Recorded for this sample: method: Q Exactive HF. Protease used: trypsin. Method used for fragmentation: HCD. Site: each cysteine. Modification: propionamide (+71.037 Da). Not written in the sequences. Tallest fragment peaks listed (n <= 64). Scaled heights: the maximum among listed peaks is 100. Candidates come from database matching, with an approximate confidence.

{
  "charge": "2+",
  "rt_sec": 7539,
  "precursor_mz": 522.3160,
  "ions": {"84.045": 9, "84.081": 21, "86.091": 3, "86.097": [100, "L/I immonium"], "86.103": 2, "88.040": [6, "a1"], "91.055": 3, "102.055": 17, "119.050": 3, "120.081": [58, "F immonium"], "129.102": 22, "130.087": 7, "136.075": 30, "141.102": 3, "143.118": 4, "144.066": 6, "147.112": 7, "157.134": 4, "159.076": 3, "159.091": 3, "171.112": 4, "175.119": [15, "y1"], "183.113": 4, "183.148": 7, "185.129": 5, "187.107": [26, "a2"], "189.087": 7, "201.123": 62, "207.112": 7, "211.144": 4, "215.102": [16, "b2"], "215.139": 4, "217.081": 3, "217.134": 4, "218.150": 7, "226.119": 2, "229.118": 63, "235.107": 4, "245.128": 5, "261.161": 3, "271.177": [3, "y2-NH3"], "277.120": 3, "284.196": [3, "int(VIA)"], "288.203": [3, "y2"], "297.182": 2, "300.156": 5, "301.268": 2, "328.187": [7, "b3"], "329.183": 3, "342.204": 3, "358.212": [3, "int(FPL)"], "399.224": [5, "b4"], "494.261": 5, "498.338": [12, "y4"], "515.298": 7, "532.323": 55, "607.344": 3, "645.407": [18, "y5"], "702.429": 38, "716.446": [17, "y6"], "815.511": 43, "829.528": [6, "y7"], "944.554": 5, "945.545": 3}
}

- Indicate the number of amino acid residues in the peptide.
  9 residues long.

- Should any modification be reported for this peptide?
  No modifications to list.

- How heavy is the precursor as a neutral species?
  Subtract 1.00728 from the m/z and multiply the result by 2: 1042.617 Da.

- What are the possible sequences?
  DVIAFPLLR (95%)

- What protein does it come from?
  Lysine--tRNA ligase (PANT1444_LOCUS15508, A0A7S0F4F7, Phaeocystis antarctica), residues 543 to 551.

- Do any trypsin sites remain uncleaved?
  Missed sites: 0.